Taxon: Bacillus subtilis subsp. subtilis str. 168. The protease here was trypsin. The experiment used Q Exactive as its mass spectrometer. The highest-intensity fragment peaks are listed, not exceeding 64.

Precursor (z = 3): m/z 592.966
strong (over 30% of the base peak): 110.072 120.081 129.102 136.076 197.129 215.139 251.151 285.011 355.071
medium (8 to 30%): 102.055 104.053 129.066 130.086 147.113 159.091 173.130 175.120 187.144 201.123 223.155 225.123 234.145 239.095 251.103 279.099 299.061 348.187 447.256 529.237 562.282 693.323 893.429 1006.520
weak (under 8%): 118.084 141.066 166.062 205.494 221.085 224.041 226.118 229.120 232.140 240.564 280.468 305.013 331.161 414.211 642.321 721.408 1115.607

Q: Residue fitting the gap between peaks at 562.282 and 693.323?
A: The distance between the peaks is 131.041, which fits the residue mass of methionine (M), 131.040.

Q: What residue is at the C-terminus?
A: Lysine, K.

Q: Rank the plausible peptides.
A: ELDYLHISLMDVNSK
Est. probability: 0.99
Other contenders: nothing close

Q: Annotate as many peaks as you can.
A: y1+ 147.113 | y2+ 234.145 | y3+ 348.187 | y4+ 447.256 | y5+ 562.282 | y6+ 693.323 | y9+ 1006.520 | y1-H2O+ 129.102 | y1-NH3+ 130.086 | y3-NH3+ 331.161 | b2-H2O+ 225.123 | a1+ 102.055 | a2+ 215.139 | internal-IS-CO 173.130 | internal-IS 201.123 | internal-LH-CO 223.155 | internal-LD 229.120 | internal-DY-CO 251.103 | internal-LH 251.151 | internal-DY 279.099 | internal-YLH 414.211 | internal-DYLH 529.237 | Imm-M 104.053 | Imm-H 110.072 | Imm-Y 136.076

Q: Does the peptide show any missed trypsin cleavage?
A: Count: 0.

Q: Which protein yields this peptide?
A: Probable NADH-dependent flavin oxidoreductase YqiG (yqiG, P54524), residues 253 to 267.

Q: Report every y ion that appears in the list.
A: y1, y2, y3, y4, y5, y6 and y9.

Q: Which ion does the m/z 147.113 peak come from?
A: It is y1+ at m/z 147.113: the last residue (K), charge 1+.